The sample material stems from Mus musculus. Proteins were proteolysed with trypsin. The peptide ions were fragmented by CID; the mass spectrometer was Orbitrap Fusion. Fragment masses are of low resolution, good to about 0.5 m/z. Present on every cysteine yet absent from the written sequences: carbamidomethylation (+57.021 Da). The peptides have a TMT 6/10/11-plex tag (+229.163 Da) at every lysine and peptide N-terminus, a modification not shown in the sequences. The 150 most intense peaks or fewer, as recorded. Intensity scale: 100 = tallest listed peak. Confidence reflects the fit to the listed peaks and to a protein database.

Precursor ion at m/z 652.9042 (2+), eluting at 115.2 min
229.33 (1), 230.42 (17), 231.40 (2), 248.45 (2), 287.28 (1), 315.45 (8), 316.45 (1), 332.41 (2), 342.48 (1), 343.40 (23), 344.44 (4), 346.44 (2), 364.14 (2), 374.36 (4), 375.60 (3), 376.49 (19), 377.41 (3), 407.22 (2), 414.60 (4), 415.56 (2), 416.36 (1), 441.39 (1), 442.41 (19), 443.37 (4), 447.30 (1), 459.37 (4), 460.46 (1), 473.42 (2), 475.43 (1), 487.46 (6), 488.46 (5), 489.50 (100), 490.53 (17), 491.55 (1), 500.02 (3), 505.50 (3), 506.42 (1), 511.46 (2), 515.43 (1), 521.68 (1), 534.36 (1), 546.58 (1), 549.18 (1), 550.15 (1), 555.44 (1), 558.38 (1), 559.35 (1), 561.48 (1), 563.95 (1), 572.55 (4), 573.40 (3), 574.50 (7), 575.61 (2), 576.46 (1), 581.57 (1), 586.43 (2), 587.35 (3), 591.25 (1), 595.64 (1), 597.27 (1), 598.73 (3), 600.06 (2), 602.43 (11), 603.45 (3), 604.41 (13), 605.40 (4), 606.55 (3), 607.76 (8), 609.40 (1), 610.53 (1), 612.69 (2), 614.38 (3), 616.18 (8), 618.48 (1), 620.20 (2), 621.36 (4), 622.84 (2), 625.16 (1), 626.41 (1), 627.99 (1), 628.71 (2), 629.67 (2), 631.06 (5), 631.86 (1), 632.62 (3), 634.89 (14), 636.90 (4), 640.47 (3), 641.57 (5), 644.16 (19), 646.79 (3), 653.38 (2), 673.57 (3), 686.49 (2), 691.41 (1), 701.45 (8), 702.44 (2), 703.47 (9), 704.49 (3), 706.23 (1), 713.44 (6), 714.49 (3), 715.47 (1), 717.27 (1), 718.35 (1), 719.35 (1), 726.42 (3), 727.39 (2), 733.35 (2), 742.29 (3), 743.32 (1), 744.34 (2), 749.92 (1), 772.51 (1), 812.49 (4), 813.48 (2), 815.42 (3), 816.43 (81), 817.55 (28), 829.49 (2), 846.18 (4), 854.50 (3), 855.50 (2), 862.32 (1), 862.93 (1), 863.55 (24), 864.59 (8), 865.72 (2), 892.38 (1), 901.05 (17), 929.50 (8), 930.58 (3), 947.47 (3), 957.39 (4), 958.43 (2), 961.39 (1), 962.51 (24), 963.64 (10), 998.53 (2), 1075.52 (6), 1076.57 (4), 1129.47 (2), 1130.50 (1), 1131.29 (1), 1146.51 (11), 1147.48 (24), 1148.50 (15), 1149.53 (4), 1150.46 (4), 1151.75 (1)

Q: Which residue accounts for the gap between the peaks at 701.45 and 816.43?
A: The separation is 114.98, consistent with aspartate (D) at residue mass 115.03.

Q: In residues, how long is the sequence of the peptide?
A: Length: 7 residues.

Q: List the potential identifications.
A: LVCVDIK - 95%

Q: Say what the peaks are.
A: 315.45 = a1 | 343.40 = b1 | 376.49 = y1 | 377.41 = y1 isotope | 442.41 = b2 | 443.37 = b2 isotope | 489.50 = y2 | 490.53 = y2 isotope | 574.50 = a3 | 602.43 = b3 | 603.45 = b3 isotope | 604.41 = y3 | 605.40 = y3 isotope | 644.16 = precursor-H2O 2+ | 701.45 = b4 | 702.44 = b4 isotope | 703.47 = y4 | 704.49 = y4 isotope | 816.43 = b5 | 817.55 = b5 isotope | 863.55 = y5 | 864.59 = y5 isotope | 929.50 = b6 | 930.58 = b6 isotope | 962.51 = y6 | 963.64 = y6 isotope